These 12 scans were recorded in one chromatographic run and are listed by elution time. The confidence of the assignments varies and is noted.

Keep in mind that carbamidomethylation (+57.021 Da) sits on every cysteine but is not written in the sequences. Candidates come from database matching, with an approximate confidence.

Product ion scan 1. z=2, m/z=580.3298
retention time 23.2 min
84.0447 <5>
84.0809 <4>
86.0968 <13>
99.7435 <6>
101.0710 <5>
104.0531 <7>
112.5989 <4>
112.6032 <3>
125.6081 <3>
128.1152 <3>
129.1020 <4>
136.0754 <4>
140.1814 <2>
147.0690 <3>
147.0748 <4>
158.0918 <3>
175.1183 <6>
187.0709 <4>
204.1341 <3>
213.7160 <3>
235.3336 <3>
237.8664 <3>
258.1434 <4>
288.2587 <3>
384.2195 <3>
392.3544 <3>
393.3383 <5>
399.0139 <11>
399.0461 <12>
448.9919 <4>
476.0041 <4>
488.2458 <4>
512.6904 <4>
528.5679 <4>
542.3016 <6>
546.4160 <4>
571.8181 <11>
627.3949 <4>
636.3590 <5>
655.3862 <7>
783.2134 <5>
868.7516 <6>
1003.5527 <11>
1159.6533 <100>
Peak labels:
* 84.0447 = imm(Q-NH3)
* 86.0968 = imm(L/I)
* 101.0710 = imm(Q)
* 158.0918 = y1-NH3
* 175.1183 = y1
* 488.2458 = y4-NH3
* 542.3016 = b5
* 571.8181 = prec-NH3^2+
* 627.3949 = a6
* 655.3862 = b6
* 1003.5527 = y9
* 1159.6533 = prec
Interpretation: RGNTIITQTR
Confidence in the match: high
Modifications: none | Calculated mass: 1158.6469 Da | Precursor mass error: -1.6 ppm | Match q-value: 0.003 | Protein match: DnaJ homolog subfamily B member 9 (G4VEK3) | Taxon: Schistosoma mansoni

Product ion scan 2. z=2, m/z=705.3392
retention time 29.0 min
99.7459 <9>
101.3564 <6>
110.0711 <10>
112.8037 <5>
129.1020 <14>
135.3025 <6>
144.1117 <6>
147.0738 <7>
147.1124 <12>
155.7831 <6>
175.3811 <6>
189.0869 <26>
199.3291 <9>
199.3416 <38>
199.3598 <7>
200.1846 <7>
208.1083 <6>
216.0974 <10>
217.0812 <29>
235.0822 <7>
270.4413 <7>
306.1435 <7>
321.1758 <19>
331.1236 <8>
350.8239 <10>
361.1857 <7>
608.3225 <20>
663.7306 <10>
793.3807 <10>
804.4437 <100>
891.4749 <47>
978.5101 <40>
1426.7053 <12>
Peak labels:
* 129.1020 = y1-H2O
* 147.1124 = y1
* 189.0869 = a2
* 216.0974 = internal-NT
* 217.0812 = b2
* 321.1758 = y3
* 331.1236 = b3
* 608.3225 = y6
* 804.4437 = y8
* 891.4749 = y9
* 978.5101 = y10
Interpretation: SENTSSPVSSISSK
Confidence in the match: very high
Modifications: none | Calculated mass: 1408.6682 Da | Precursor mass error: -3.1 ppm | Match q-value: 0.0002

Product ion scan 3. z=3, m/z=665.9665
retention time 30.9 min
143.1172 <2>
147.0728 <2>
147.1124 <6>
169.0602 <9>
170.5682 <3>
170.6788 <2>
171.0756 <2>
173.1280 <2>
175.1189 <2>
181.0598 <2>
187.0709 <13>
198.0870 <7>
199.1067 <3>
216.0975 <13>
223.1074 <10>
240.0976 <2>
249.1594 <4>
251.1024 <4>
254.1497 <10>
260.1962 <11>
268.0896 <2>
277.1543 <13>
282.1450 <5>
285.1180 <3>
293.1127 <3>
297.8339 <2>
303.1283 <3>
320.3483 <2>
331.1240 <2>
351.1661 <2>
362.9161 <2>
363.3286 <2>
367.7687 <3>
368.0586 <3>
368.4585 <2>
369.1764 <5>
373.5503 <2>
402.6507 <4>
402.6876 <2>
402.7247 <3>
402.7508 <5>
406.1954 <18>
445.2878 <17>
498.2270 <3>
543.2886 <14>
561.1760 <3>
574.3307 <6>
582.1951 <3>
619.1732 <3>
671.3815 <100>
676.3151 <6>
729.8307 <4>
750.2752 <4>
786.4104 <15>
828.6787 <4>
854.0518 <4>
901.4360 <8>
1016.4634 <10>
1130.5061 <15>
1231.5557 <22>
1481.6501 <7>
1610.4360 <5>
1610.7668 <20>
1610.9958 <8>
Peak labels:
* 147.1124 = y1
* 169.0602 = b2-H2O
* 187.0709 = b2
* 198.0870 = internal-SQ-H2O
* 216.0975 = internal-SQ
* 223.1074 = internal-SY-CO
* 251.1024 = internal-SY
* 282.1450 = b3-H2O
* 285.1180 = internal-SQS-H2O
* 303.1283 = internal-SQS
* 331.1240 = internal-TND
* 369.1764 = b4-H2O
* 445.2878 = y4
* 574.3307 = y5
* 671.3815 = y6
* 786.4104 = y7
* 901.4360 = y8
* 1016.4634 = y9
* 1130.5061 = y10
* 1231.5557 = y11
* 1481.6501 = y13
Interpretation: EGLSQSYTNDDDPEAARK
Confidence in the match: very high
Modifications: none | Calculated mass: 1994.8817 Da | Precursor mass error: -2.0 ppm | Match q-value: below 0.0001 | Protein match: Stress-induced-phosphoprotein 1 (G4VPU9) | Taxon: Schistosoma mansoni

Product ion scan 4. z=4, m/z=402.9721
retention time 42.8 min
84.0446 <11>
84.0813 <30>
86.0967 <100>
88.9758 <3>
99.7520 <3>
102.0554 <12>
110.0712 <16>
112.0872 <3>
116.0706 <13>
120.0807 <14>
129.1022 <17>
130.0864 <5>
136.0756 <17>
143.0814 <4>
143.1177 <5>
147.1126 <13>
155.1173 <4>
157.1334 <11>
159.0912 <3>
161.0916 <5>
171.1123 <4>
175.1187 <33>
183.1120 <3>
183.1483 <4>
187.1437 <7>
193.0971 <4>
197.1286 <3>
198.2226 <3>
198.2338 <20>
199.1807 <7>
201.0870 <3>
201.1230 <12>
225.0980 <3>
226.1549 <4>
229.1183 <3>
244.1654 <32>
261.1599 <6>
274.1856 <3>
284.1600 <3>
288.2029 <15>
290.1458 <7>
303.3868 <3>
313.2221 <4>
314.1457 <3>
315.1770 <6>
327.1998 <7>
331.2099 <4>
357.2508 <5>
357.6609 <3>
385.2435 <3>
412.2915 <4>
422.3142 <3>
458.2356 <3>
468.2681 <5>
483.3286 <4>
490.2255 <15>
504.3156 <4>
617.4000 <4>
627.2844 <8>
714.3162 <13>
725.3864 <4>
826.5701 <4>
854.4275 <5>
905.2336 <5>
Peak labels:
* 84.0446 = imm(E-H2O)
* 84.0813 = imm(K-NH3)
* 86.0967 = imm(L/I)
* 102.0554 = imm(E)
* 110.0712 = imm(H)
* 112.0872 = imm(R-NH3)
* 175.1187 = y1
* 290.1458 = y2
* 313.2221 = b3
* 314.1457 = y5^2+
* 357.6609 = y6^2+
* 412.2915 = b4
* 483.3286 = b5
* 490.2255 = y4
* 627.2844 = y5
* 714.3162 = y6
Interpretation: KLAVAEVALSHAEDR
Confidence in the match: very high
Modifications: none | Calculated mass: 1607.8631 Da | Precursor mass error: -2.4 ppm | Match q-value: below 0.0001

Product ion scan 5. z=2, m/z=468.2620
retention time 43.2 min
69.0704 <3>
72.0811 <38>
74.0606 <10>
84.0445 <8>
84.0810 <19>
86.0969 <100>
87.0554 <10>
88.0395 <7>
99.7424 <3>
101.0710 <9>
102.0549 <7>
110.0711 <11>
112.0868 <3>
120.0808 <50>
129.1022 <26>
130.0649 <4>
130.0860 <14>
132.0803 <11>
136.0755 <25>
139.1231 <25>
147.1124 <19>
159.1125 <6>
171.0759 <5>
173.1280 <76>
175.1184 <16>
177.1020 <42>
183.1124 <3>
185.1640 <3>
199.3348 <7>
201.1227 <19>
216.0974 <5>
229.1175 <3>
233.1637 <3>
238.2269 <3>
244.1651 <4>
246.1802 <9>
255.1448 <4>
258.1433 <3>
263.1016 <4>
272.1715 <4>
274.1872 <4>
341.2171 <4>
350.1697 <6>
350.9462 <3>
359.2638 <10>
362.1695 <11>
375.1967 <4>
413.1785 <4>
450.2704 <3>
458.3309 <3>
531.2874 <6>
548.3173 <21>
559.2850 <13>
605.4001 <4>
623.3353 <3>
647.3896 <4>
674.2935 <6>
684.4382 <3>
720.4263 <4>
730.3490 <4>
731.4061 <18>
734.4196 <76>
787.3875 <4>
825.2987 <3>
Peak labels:
* 72.0811 = imm(V)
* 74.0606 = imm(T)
* 84.0810 = imm(K-NH3)
* 86.0969 = imm(L/I)
* 87.0554 = a1
* 88.0395 = imm(D)
* 120.0808 = imm(F)
* 129.1022 = y1-H2O
* 130.0860 = y1-NH3
* 147.1124 = y1
* 216.0974 = b2
* 246.1802 = y2
* 359.2638 = y3
* 362.1695 = internal-DFV
* 458.3309 = y4
* 605.4001 = y5
* 720.4263 = y6
Interpretation: NTDFVIVK
Confidence in the match: very high
Modifications: none | Calculated mass: 934.5124 Da | Precursor mass error: -3.1 ppm | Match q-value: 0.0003 | Protein match: Putative dreadlocks/dock (G4VBX5) | Taxon: Schistosoma mansoni

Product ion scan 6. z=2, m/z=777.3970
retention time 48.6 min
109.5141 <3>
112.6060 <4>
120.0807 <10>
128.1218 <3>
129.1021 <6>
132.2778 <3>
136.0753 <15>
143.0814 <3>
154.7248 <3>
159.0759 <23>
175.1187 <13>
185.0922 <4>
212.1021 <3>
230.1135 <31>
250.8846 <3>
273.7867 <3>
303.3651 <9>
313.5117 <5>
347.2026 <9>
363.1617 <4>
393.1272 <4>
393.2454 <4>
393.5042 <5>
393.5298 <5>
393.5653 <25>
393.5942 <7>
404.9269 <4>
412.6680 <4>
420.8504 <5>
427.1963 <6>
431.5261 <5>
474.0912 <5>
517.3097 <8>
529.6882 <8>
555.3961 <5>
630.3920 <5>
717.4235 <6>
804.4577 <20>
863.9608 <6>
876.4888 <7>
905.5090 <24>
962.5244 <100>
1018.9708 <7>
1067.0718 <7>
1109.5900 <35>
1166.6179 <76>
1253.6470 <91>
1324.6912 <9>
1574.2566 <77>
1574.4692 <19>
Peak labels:
* 120.0807 = imm(F)
* 143.0814 = internal-AA
* 159.0759 = b2
* 175.1187 = y1
* 212.1021 = b3-H2O
* 230.1135 = b3
* 347.2026 = y3
* 427.1963 = b6-H2O
* 517.3097 = y5
* 630.3920 = y6
* 717.4235 = y7
* 804.4577 = y8
* 905.5090 = y9
* 962.5244 = y10
* 1109.5900 = y11
* 1166.6179 = y12
* 1253.6470 = y13
* 1324.6912 = y14
Interpretation: SAAASGFGTSSLGIATR
Confidence in the match: very high
Modifications: none | Calculated mass: 1552.7845 Da | Precursor mass error: -3.3 ppm | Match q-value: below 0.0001 | Protein match: Nuclear pore glycoprotein P62, putative (G4LWN8) | Taxon: Schistosoma mansoni

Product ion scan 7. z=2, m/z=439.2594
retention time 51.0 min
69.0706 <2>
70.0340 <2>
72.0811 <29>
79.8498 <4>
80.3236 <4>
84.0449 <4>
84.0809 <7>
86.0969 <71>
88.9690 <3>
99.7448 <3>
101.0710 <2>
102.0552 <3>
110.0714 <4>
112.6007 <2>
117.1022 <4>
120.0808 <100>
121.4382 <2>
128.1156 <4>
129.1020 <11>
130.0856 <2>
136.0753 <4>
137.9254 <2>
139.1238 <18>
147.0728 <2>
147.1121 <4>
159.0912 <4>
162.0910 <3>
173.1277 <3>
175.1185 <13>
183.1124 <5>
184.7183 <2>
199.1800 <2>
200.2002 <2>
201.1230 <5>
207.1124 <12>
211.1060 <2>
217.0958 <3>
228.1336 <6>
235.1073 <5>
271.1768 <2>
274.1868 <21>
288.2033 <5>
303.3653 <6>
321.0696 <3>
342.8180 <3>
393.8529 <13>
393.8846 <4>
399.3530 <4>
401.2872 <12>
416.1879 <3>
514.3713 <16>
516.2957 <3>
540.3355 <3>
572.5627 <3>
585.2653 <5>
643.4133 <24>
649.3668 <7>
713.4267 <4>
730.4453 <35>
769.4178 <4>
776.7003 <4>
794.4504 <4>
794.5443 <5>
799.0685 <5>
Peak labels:
* 84.0449 = imm(E-H2O)
* 86.0969 = imm(L/I)
* 102.0552 = imm(E)
* 120.0808 = imm(F)
* 175.1185 = y1
* 207.1124 = a2
* 217.0958 = b2-H2O
* 235.1073 = b2
* 271.1768 = y2-NH3
* 288.2033 = y2
* 401.2872 = y3
* 514.3713 = y4
* 643.4133 = y5
* 730.4453 = y6
Interpretation: FSELLLR
Confidence in the match: low
Other candidates: FSEILIR, low
The I/L forms fit the peaks equally well.

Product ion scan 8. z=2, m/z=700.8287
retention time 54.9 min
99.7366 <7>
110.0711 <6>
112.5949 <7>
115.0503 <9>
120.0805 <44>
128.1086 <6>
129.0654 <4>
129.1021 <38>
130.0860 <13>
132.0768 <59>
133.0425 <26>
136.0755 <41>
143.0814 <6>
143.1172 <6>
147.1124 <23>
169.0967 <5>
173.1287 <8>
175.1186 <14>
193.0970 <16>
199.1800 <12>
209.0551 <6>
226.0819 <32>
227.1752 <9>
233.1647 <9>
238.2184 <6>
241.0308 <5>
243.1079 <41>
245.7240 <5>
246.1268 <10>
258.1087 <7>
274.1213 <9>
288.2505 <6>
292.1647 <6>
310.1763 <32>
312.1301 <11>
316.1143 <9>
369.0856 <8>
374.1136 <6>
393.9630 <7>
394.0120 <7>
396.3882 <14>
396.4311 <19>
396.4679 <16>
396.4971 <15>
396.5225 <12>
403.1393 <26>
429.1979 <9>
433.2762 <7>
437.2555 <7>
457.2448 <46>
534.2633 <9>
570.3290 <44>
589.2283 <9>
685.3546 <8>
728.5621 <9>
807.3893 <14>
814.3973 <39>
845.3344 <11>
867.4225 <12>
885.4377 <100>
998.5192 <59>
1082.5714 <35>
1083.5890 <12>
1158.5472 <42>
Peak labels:
* 120.0805 = imm(F)
* 129.1021 = y1-H2O
* 130.0860 = y1-NH3
* 133.0425 = imm(C(cam))
* 136.0755 = imm(Y)
* 147.1124 = y1
* 226.0819 = b2-NH3
* 243.1079 = b2
* 246.1268 = internal-CL-CO
* 274.1213 = internal-CL
* 292.1647 = y2-H2O
* 310.1763 = y2
* 316.1143 = internal-AED
* 403.1393 = b3
* 429.1979 = internal-LAED
* 457.2448 = y3
* 570.3290 = y4
* 685.3546 = y5
* 814.3973 = y6
* 867.4225 = y7-H2O
* 885.4377 = y7
* 998.5192 = y8
* 1158.5472 = y9
Interpretation: NQCLAEDIFYK
Confidence in the match: very high
Modifications: only the fixed ones | Calculated mass: 1399.6442 Da | Precursor mass error: -1.0 ppm | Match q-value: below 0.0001 | Protein match: B41 domain-containing protein (A0A3Q0KHF0) | Taxon: Schistosoma mansoni

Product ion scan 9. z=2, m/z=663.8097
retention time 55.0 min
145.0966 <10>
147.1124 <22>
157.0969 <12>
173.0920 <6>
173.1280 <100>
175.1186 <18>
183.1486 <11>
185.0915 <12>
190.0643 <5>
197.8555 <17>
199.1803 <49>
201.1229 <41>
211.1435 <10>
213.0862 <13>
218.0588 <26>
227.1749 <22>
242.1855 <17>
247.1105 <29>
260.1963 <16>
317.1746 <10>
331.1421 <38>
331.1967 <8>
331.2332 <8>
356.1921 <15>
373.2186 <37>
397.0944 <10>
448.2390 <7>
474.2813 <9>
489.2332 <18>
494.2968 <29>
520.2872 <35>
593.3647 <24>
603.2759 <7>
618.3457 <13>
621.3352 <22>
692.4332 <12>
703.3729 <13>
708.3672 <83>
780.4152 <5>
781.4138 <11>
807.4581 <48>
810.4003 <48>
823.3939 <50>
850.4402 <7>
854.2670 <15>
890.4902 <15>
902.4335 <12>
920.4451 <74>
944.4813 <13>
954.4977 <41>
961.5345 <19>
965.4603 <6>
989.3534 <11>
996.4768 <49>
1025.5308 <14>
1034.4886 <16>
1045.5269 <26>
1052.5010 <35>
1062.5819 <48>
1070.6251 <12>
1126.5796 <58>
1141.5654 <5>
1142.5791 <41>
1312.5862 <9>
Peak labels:
* 147.1124 = y1
* 190.0643 = a2
* 218.0588 = b2
* 331.1421 = b3
* 810.4003 = y7
* 996.4768 = y8
Interpretation: CGLWSSDQFVK
Confidence in the match: high
Modifications: only the fixed ones | Calculated mass: 1325.6074 Da | Precursor mass error: -1.9 ppm | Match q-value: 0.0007 | Protein match: Staphylococcal nuclease domain-containing protein (A0A5K4F452) | Taxon: Schistosoma mansoni
Apparently also in the isolation window: TVTAM(ox)DVVYALK [z=2] - b2 201.1229, y2 260.1963, y3 331.2332, y4 494.2968, y5 593.3647, y6 692.4332, y7 807.4581, y8 954.4977, y9 1025.5308, y10 1126.5796

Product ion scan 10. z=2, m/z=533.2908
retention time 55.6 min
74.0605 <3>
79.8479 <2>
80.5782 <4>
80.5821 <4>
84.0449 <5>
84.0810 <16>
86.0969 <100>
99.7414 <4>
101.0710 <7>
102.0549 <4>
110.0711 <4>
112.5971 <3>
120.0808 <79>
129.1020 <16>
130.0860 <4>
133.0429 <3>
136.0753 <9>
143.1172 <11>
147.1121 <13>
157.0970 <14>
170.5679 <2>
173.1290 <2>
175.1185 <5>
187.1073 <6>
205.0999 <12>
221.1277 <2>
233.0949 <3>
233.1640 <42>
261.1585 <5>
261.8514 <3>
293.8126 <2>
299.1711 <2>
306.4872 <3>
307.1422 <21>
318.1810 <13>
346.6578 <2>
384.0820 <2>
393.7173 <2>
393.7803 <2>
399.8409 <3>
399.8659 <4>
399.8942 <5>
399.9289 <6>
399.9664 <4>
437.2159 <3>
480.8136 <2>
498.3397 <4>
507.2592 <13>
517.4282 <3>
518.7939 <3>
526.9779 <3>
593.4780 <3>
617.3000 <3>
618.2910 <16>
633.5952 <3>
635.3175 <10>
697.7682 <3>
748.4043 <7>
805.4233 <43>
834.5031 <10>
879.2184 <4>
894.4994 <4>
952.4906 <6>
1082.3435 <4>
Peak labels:
* 84.0449 = imm(Q-NH3)
* 84.0810 = imm(K-NH3)
* 86.0969 = imm(L/I)
* 101.0710 = imm(Q)
* 120.0808 = imm(F)
* 129.1020 = y1-H2O
* 130.0860 = y1-NH3
* 133.0429 = imm(C(cam))
* 147.1121 = y1
* 233.1640 = a2
* 261.1585 = b2
* 299.1711 = internal-GIQ
* 307.1422 = y2
* 318.1810 = b3
* 507.2592 = y4
* 618.2910 = y5-NH3
* 635.3175 = y5
* 748.4043 = y6
* 805.4233 = y7
* 952.4906 = y8
Interpretation: LFGIQSLCK
Confidence in the match: very high
Modifications: only the fixed ones | Calculated mass: 1064.5689 Da | Precursor mass error: -1.7 ppm | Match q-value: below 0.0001 | Protein match: GrpE protein homolog (A0A3Q0KGT2) | Taxon: Schistosoma mansoni

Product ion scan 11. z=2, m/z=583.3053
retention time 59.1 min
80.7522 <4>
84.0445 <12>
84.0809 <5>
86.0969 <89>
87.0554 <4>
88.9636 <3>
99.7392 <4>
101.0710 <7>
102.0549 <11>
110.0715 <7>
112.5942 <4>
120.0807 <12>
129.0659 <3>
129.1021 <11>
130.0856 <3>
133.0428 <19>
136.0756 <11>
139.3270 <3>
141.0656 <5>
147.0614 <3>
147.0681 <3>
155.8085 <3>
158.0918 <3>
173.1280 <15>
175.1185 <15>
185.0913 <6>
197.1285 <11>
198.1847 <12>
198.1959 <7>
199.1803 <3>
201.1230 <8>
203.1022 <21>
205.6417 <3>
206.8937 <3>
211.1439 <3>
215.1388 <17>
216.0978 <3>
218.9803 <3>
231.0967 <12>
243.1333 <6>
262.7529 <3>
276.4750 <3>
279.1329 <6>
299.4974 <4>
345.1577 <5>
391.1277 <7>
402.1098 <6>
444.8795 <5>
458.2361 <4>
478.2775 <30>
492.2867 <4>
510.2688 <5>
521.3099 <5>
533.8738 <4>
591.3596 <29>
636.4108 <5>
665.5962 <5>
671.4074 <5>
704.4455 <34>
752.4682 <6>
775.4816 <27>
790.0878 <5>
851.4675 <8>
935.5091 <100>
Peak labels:
* 84.0445 = imm(E-H2O)
* 86.0969 = imm(L/I)
* 102.0549 = imm(E)
* 120.0807 = imm(F)
* 133.0428 = imm(C(cam))
* 158.0918 = y1-NH3
* 175.1185 = y1
* 203.1022 = a2
* 231.0967 = b2
* 345.1577 = internal-CAL
* 391.1277 = b3
* 478.2775 = y4
* 591.3596 = y5
* 704.4455 = y6
* 775.4816 = y7
* 935.5091 = y8
Interpretation: TECALLGFVR
Confidence in the match: very high
Modifications: only the fixed ones | Calculated mass: 1164.5961 Da | Precursor mass error: -0.1 ppm | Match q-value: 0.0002 | Protein match: Calcium-transporting ATPase (A0A5K4FAG2) | Taxon: Schistosoma mansoni

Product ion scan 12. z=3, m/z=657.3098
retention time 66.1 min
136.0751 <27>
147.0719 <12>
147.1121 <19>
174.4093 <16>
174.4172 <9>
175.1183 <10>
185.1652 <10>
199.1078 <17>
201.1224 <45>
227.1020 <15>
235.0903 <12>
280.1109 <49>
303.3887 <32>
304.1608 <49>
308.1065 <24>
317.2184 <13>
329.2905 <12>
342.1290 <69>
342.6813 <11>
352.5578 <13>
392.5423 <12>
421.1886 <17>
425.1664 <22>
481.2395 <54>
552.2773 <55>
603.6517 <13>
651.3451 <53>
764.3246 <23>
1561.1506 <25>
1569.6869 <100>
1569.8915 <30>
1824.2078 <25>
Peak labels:
* 136.0751 = imm(Y)
* 147.1121 = y1
* 280.1109 = a2
* 308.1065 = b2
* 342.1290 = internal-PED
* 421.1886 = b3
* 481.2395 = y4
* 552.2773 = y5
* 651.3451 = y6
* 764.3246 = b6
Interpretation: CFLEDVPEDTLVAGNYK
Confidence in the match: high
Modifications: only the fixed ones | Calculated mass: 1968.9139 Da | Precursor mass error: -3.2 ppm | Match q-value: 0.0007 | Protein match: Putative transmembrane transport protein (G4V9Y3) | Taxon: Schistosoma mansoni

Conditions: Biological source: Schistosoma mansoni. Sample conditions: material: esophageal fragment of adult worm; time: adult, 45 days after mouse infection. Digestion enzyme: trypsin. The mass spectrometer used for acquisition was Q Exactive HF.